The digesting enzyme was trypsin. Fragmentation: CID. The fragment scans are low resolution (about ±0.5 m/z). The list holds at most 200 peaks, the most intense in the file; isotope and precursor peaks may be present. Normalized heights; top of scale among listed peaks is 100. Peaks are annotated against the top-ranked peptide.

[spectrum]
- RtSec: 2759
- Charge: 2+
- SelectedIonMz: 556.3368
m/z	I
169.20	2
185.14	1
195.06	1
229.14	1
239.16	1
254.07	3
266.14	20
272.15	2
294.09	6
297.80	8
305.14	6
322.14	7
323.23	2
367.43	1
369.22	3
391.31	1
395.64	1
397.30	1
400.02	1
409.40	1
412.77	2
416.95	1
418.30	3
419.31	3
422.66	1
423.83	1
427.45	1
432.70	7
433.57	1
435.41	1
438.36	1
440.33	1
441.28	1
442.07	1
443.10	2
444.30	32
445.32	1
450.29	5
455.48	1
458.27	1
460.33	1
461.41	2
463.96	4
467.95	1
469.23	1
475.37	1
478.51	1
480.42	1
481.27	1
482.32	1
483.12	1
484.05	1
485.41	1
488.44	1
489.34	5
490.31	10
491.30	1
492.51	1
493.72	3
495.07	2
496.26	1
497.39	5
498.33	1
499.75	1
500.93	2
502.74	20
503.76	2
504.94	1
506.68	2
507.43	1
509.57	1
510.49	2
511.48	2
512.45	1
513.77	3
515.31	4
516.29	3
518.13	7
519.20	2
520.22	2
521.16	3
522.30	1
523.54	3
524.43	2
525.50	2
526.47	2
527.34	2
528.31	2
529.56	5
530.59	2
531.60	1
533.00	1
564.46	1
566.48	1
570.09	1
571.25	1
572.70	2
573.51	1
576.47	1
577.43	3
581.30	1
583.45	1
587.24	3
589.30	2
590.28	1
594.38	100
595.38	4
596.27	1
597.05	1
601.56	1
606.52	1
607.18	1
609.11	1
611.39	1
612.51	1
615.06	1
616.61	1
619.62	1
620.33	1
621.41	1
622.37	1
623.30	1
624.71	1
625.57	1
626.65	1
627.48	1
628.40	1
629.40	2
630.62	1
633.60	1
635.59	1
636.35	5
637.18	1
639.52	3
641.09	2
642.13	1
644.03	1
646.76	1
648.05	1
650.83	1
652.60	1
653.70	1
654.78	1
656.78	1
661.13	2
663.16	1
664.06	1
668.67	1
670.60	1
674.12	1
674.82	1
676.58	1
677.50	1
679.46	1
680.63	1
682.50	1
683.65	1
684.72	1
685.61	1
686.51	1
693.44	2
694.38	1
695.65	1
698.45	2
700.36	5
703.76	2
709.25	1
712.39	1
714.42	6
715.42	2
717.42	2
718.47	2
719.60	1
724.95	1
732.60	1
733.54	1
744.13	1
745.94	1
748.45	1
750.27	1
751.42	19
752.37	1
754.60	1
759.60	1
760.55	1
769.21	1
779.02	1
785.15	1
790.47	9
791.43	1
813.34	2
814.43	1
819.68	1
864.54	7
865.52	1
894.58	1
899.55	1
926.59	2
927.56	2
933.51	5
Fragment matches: y2 (322.14), y6 (700.36), b7 (693.44), b8 (790.47), y2-NH3 (305.14), b7 isotope (694.38), b8 isotope (791.43)
Putative peptide: AILNALPPFR (good, 90%)
PTMs: none
Precursor mass error: +3.7 ppm
Bonds covered: 3 of 9
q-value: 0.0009
Neutral mass: 1110.659 Da